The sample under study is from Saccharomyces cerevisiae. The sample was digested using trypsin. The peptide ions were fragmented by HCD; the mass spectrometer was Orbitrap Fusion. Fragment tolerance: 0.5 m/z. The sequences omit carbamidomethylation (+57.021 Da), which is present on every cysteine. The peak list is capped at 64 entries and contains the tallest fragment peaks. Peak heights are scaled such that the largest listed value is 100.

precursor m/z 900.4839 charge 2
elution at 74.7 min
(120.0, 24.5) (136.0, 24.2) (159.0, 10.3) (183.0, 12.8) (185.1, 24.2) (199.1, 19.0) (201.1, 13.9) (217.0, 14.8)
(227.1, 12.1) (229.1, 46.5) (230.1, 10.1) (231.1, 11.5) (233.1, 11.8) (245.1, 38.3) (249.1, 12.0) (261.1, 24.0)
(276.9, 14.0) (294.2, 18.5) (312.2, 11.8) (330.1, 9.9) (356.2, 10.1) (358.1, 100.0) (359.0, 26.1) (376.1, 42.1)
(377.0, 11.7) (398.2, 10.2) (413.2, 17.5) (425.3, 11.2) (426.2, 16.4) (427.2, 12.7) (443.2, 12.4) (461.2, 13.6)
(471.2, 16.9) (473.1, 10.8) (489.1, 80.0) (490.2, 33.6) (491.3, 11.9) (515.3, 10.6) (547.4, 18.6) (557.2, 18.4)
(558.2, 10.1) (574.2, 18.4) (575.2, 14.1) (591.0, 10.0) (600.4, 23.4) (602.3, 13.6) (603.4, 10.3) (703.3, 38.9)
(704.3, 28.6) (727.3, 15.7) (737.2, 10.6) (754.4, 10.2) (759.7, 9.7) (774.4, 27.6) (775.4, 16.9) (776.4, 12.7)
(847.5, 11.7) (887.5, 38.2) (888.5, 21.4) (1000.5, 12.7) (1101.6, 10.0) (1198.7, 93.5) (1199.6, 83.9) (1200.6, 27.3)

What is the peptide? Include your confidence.
  LDEMLPTILAGVTNFR(+10.01)	0.99

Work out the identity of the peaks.
358.1 (b3) | 1198.7 (y11) | 1199.6 (y11 isotope) | 489.1 (b4) | 229.1 (b2) | 703.3 (y6) | 887.5 (y8) | 490.2 (b4 isotope) | 774.4 (y7) | 359.0 (b3 isotope) | 120.0 (Imm-F) | 185.1 (y1) | 888.5 (y8 isotope) | 574.2 (a5) | 471.2 (b4-H2O) | 775.4 (y7 isotope) | 201.1 (a2) | 461.2 (a4) | 602.3 (b5) | 1000.5 (y9) | 1101.6 (y10) | 330.1 (a3)

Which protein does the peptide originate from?
eIF-2-alpha kinase activator GCN1 (GCN1, P33892), residues 1682 to 1697.

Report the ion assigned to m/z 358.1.
Ion b3 is the peak at m/z 358.1: the first 3 residues (LDE), charge 1+.

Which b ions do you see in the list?
b2, b3, b4 and b5.